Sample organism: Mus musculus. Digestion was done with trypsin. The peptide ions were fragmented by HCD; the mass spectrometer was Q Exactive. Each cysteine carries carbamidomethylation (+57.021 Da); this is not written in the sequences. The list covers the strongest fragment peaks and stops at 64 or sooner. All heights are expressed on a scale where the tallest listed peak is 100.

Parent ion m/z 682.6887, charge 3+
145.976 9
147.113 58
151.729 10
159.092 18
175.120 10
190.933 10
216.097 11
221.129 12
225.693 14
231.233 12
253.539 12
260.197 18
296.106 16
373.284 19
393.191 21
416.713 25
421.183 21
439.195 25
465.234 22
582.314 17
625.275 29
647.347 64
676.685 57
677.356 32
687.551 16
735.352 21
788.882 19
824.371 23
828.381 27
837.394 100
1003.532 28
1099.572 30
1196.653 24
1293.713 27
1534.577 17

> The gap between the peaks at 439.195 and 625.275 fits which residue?
The spacing comes out at 186.080. That corresponds to tryptophan (W), residue mass 186.079.

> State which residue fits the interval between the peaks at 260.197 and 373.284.
Gap 113.087: leucine or isoleucine (L/I), residue mass 113.084.

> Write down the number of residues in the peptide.
Peptide length = 17 residues.

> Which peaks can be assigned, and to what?
- 147.113: y1
- 260.197: y2
- 373.284: y3
- 1099.572: y9
- 1196.653: y10
- 647.347: y11^2
- 582.314: y14^3
- 439.195: b4
- 625.275: b5
- 837.394: b14^2
- 421.183: b4-H2O
- 735.352: b6-H2O
- 416.713: b7-H2O^2
- 465.234: b8-H2O^2
- 828.381: b14-H2O^2
- 676.685: parent-H2O^3
- 159.092: W immonium

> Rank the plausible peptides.
ETAHWKPPPWNDVDILK
Confidence: 99%